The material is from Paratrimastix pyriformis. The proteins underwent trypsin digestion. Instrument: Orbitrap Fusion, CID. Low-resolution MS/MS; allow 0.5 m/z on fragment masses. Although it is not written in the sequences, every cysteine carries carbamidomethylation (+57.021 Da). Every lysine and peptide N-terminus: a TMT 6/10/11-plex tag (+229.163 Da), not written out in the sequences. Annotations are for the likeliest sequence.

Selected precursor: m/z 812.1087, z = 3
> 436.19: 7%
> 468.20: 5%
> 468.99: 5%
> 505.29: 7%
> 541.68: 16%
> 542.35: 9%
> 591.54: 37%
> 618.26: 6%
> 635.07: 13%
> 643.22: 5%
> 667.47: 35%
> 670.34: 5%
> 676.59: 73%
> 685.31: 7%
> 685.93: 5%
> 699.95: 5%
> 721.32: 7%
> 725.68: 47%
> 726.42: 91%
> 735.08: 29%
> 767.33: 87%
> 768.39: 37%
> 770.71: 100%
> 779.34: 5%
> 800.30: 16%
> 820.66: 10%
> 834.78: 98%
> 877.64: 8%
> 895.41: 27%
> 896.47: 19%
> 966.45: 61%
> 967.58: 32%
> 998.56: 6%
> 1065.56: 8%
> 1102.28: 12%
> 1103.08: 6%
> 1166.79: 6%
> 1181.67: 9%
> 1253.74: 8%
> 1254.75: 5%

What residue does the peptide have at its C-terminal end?
The residue is arginine (R).

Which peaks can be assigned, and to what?
436.19 -> y4 | 670.34 -> y6 +SF | 767.33 -> y7 +P | 895.41 -> y8 +Q | 966.45 -> y9 +A | 1065.56 -> y10 +V | 1253.74 -> y12 +ST | 468.20 -> b6^2 | 541.68 -> b7^2 +F | 1181.67 -> b8 +V | 591.54 -> b8^2 | 635.07 -> b9^2 +S | 685.31 -> b10^2 +T | 735.08 -> b11^2 +V | 770.71 -> b12^2 +A | 834.78 -> b13^2 +Q | 1102.28 -> b18^2 | 618.26 -> y12-H2O^2 | 676.59 -> y13^2 or b10-H2O^2 | 768.39 -> y7+i | 896.47 -> y8+i | 967.58 -> y9+i | 1254.75 -> y12+i

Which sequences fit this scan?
{"LHLVDQFVSTVAQPSFGFGR": 0.99}

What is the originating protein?
F-box domain-containing protein (PAPYR_3496, A0ABQ8UMQ5), residues 418 to 437.

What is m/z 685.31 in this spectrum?
For m/z 685.31, the assignment is b10^2: the first 10 residues (LHLVDQFVST), charge 2+.

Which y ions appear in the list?
y4, y6, y7, y8, y9, y10 and y12.